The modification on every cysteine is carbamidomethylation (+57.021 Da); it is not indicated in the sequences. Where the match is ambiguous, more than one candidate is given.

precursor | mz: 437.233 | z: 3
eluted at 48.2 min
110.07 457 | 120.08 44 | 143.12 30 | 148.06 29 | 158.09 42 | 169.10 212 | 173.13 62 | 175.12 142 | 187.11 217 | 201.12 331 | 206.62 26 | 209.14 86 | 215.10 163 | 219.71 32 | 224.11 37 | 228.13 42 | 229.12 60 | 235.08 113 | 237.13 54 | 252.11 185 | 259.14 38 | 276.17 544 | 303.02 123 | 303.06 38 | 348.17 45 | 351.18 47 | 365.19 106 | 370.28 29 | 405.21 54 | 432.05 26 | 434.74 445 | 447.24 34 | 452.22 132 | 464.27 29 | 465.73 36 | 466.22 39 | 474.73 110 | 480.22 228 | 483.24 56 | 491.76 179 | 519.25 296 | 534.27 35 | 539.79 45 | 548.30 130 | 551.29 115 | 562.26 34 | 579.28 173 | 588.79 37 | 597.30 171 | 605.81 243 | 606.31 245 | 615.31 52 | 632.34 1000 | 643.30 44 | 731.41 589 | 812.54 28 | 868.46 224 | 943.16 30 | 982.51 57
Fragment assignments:
| m/z | ion |
|---|---|
| 110.07 | imm H |
| 158.09 | y1-NH3+ |
| 175.12 | y1+ |
| 187.11 | a2+ |
| 201.12 | internal-DL-CO |
| 209.14 | internal-HV-CO |
| 215.10 | b2+ |
| 224.11 | internal-NH-CO |
| 228.13 | internal-LN |
| 229.12 | internal-DL |
| 237.13 | internal-HV |
| 252.11 | internal-NH |
| 259.14 | y2-NH3+ |
| 276.17 | y2+ |
| 351.18 | internal-NHV |
| 365.19 | internal-LNH |
| 405.21 | y3+ |
| 434.74 | y7++ |
| 480.22 | internal-DLNH |
| 483.24 | y8-NH3++ |
| 491.76 | y8++ |
| 519.25 | y4+ |
| 539.79 | y9-NH3++ |
| 548.30 | y9++ |
| 551.29 | a5+ |
| 562.26 | b5-NH3+ |
| 579.28 | b5+ |
| 597.30 | y10-NH3++ |
| 605.81 | y10++ |
| 606.31 | y10++ M+1 |
| 615.31 | y5-NH3+ |
| 632.34 | y5+ |
| 731.41 | y6+ |
| 868.46 | y7+ |
| 982.51 | y8+ |
Sequences that fit:
  VDLNHVLNETR | 99%
Mods: none
Theoretical neutral mass: 1308.6786 Da
Matched intensity: 83%
Backbone bonds with an ion: 10 of 10
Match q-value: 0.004
Precursor neutral mass: 1308.677 Da
Peptide ends: one end was not made by the enzyme

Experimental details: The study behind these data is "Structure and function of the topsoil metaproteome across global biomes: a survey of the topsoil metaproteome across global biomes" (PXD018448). Conditions of this sample: organism: soil microbial community; material: topsoil (0-10 cm, composite); extract: SDS boiling extraction, in-gel tryptic digest. The sample was digested using trypsin. Data were collected with HCD fragmentation on Q Exactive.